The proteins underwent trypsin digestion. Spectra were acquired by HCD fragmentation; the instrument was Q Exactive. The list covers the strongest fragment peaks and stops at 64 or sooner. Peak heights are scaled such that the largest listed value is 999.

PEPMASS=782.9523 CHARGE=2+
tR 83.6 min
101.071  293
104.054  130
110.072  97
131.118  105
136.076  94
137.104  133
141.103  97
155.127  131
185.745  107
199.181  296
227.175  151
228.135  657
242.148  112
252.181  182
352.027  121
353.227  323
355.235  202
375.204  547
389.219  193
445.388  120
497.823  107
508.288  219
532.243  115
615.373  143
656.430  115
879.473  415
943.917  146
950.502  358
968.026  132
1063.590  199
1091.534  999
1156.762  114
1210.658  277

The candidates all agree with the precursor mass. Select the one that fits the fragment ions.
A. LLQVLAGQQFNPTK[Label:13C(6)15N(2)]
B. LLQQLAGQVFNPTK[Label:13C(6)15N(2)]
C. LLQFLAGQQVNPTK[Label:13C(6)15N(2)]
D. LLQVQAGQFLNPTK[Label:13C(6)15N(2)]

C, peptide LLQFLAGQQVNPTK[Label:13C(6)15N(2)]. Matched b and y ions per candidate: 5 for A, 5 for B, 8 for C and 5 for D.

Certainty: confident
Annotation:
101.07,imm Q
155.13,y1+
199.18,a2+
227.18,b2+
242.15,internal LAG
353.23,y3+
355.24,b3+
389.22,internal LQF
879.47,y8+
950.50,y9+
1063.59,y10+
1210.66,y11+